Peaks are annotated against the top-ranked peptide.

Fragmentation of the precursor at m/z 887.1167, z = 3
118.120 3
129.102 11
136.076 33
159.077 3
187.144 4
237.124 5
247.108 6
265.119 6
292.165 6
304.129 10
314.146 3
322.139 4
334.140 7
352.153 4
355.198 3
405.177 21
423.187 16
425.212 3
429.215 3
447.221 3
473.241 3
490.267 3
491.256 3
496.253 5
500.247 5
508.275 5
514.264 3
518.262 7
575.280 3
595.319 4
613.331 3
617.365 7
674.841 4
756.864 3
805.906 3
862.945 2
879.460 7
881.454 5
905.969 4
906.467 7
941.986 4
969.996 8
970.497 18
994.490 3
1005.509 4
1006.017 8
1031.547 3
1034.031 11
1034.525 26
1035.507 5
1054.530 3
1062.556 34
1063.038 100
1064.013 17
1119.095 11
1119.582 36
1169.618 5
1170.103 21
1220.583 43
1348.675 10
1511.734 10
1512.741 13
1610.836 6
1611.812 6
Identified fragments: 1220.583 -> y10, 136.076 -> imm Y, 1034.525 -> y19²⁺ iso1, 405.177 -> b4-H2O, 970.497 -> y17²⁺ iso1, 423.187 -> b4, 1512.741 -> y12 iso1, 1034.031 -> y19²⁺, 1119.095 -> y21²⁺, 304.129 -> b3-H2O, 1511.734 -> y12, 1348.675 -> y11, 1006.017 -> y18²⁺ iso1, 969.996 -> y17²⁺, 906.467 -> y15²⁺ iso1, 617.365 -> y5, 518.262 -> b5-H2O, 879.460 -> y7, 334.140 -> internal SYT-H2O, 1610.836 -> y13, 1169.618 -> y22²⁺, 881.454 -> precursor-NH3³⁺, 905.969 -> y15²⁺, 674.841 -> y11²⁺, 1005.509 -> y18²⁺, 322.139 -> b3, 352.153 -> internal SYT, 575.280 -> b6-H2O, 159.077 -> b2, 805.906 -> y13²⁺, 355.198 -> internal KPE, 994.490 -> y8
Call: ASYTLGGAGASIVYKPEDFDELLSR (prob. 99%)
Mods: none; Precursor mass error: +4.0 ppm; Share of listed intensity explained: 50%; Bond coverage: 14 of 24; Taxon: Cellulophaga lytica; Precursor neutral mass: 2658.328 Da; Order taken from the database: A1-S2, L5-G6, G9-A10, S11-I12, P16-E17, F19-D20, E21-R25

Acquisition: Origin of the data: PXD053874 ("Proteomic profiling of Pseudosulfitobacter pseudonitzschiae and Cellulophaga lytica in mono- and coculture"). Species in the dataset: Cellulophaga lytica and Pseudosulfitobacter pseudonitzschiae. Conditions of this sample: material: cells from agar colonies; medium: RMAR agar (1.2% agar). For digestion, trypsin was used. Fragmentation was carried out by HCD, with Orbitrap Exploris 480 as the instrument.